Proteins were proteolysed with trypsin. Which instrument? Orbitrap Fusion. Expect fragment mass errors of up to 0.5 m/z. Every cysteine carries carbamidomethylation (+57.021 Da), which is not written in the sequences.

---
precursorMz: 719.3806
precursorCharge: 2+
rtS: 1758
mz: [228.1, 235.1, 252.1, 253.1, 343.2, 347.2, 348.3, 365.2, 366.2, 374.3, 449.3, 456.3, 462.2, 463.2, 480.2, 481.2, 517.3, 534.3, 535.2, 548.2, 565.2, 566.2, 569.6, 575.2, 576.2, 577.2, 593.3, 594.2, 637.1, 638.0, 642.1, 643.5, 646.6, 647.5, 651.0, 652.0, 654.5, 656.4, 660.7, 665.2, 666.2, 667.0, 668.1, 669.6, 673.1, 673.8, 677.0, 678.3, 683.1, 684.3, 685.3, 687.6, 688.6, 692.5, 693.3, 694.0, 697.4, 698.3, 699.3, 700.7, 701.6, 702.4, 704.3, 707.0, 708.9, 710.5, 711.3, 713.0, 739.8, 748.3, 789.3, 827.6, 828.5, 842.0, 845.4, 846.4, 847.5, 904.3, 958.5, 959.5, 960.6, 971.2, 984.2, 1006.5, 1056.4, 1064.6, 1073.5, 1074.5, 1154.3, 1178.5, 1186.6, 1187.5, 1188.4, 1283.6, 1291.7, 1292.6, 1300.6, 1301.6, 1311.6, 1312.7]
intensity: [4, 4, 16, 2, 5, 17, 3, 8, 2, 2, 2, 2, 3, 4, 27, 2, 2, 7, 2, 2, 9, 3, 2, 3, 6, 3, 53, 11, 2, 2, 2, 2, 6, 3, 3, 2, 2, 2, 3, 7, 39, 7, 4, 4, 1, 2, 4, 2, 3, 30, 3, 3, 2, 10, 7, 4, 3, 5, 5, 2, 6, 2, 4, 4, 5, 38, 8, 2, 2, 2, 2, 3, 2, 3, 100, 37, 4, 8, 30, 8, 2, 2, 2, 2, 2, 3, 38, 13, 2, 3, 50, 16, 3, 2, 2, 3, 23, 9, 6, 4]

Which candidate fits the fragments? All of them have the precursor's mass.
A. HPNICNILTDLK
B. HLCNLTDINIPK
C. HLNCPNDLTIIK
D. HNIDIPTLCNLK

Candidate D.

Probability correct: 0.99
Ion assignments:
| m/z | ion |
|---|---|
| 534.3 | y(4) |
| 748.3 | y(6) +TL |
| 845.4 | y(7) +P |
| 958.5 | y(8) +I |
| 1073.5 | y(9) +D |
| 1186.6 | y(10) +I |
| 1300.6 | y(11) +N |
| 252.1 | b(2) +HN |
| 365.2 | b(3) +I |
| 480.2 | b(4) +D |
| 593.3 | b(5) +I |
| 904.3 | b(8) +PTL |
| 1064.6 | b(9) +C |
| 1178.5 | b(10) +N |
| 1291.7 | b(11) +L |
| 235.1 | b(2)-17 |
| 347.2 | b(3)-18 |
| 462.2 | b(4)-18 |
| 463.2 | b(4)-17 |
| 575.2 | b(5)-18 |
| 576.2 | b(5)-17 |
| 565.2 | a(5) |
| 710.5 | precursor-18^2 |
| 366.2 | b(3) 13C |
| 481.2 | b(4) 13C |
| 535.2 | y(4) 13C |
| 577.2 | b(5)-17 13C |
| 594.2 | b(5) 13C |
| 846.4 | y(7) 13C |
| 959.5 | y(8) 13C |
| 1074.5 | y(9) 13C |
| 1187.5 | y(10) 13C |
| 1301.6 | y(11) 13C |